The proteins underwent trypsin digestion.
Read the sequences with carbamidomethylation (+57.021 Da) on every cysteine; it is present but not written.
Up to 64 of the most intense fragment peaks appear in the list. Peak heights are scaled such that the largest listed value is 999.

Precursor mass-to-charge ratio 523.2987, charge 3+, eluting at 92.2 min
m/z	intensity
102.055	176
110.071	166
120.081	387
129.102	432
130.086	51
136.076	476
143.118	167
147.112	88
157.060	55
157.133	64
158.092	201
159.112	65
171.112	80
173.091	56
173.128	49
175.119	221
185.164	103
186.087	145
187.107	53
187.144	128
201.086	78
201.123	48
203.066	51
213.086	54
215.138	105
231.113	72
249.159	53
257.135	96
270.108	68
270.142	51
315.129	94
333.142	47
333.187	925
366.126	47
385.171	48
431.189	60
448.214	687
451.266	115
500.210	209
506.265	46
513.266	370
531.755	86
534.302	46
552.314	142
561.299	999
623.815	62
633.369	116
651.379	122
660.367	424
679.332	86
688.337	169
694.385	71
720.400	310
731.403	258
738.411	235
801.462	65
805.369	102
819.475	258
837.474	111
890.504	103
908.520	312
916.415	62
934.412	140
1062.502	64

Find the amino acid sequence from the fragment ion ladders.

Precursor neutral mass is 1566.874 Da (m/z 523.2987, charge state 3+).

y series, reading in from the C-terminus, initial value water plus a proton (19.018):
y1 175.119: +156.101 = R
y3 333.187: +158.068 = a gap that may be A + S, or G + T (this step gives no order)
y4 448.214: +115.027 = D
y5 561.299: +113.085 = L/I
y6 660.367: +99.068 = V
y7 731.403: +71.036 = A
Remaining mass between the last y ion and MH+: 836.48 = an unread stretch

b series (read from the N-terminus; start 1.007, a proton):
b2 215.138: +214.131 = a gap that may be L/I + T (this step gives no order)
b4 451.266: +236.128 = a gap that may be H + V (this step gives no order)
b5 552.314: +101.048 = T
b6 651.379: +99.065 = V
b7 738.411: +87.032 = S
b8 837.474: +99.063 = V
b9 908.520: +71.046 = A

Reading, N- to C-terminus: <214.131><236.128>TVSVAVLD<158.068>R (unresolved stretches are given as masses). Mass does not tell L from I, so L stands for either.

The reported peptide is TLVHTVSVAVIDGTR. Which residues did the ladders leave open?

- TL: calculated 214.132, observed 214.131
- VH: calculated 236.127, observed 236.128
- GT: calculated 158.069, observed 158.068
Total: 1566.873 Da calculated, 1566.874 Da from the precursor.

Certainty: 99%
Fragment ions:
m/z 110.071: Imm-H
m/z 143.118: internal VA-CO
m/z 158.092: y1-NH3
m/z 159.112: internal VS-CO
m/z 171.112: internal VA
m/z 173.128: internal TV-CO
m/z 175.119: y1
m/z 187.107: internal VS
m/z 187.144: a2
m/z 201.123: internal TV
m/z 215.138: b2
m/z 333.187: y3
m/z 431.189: y4-NH3
m/z 448.214: y4
m/z 451.266: b4
m/z 534.302: b5-H2O
m/z 552.314: b5
m/z 561.299: y5
m/z 633.369: b6-H2O
m/z 651.379: b6
m/z 660.367: y6
m/z 720.400: b7-H2O
m/z 731.403: y7
m/z 738.411: b7
m/z 819.475: b8-H2O
m/z 837.474: b8
m/z 890.504: b9-H2O
m/z 908.520: b9